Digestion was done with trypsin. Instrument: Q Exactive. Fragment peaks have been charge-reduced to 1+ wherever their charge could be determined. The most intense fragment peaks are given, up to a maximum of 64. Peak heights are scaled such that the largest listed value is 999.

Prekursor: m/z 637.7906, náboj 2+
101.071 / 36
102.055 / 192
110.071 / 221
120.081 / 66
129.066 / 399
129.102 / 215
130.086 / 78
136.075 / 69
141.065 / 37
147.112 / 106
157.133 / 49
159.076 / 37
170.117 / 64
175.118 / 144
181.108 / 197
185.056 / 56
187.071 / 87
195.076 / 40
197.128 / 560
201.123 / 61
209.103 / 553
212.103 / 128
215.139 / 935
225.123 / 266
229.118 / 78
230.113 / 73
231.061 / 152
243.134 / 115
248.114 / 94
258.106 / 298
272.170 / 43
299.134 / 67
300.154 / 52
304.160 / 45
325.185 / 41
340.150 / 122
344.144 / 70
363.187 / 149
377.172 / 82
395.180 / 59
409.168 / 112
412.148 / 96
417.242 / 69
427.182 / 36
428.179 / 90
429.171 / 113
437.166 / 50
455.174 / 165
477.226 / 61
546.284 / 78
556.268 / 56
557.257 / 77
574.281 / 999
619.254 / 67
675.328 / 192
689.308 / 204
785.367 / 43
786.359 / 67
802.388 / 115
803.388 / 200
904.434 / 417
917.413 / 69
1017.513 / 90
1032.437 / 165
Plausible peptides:
* EIDDLDPNSEK 99%
Modifications: none
Mass error: -0.6 ppm
Intensity explained: 49%
Bond coverage: 8 of 10
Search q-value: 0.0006
Precursor neutral mass: 1273.567 Da
Fragment matches:
m/z 147.112: y_1
m/z 363.187: y_3
m/z 477.226: y_4
m/z 574.281: y_5
m/z 689.308: y_6
m/z 802.388: y_7
m/z 917.413: y_8
m/z 1032.437: y_9
m/z 243.134: b_2
m/z 129.102: y_1-H2O
m/z 130.086: y_1-NH3
m/z 556.268: y_5-H2O
m/z 557.257: y_5-NH3
m/z 785.367: y_7-NH3
m/z 225.123: b_2-H2O
m/z 340.150: b_3-H2O
m/z 455.174: b_4-H2O
m/z 102.055: a_1
m/z 215.139: a_2
m/z 201.123: internal ID-CO
m/z 212.103: internal PN
m/z 229.118: internal ID
m/z 231.061: internal DD
m/z 299.134: internal PNS
m/z 344.144: internal IDD
m/z 428.179: internal PNSE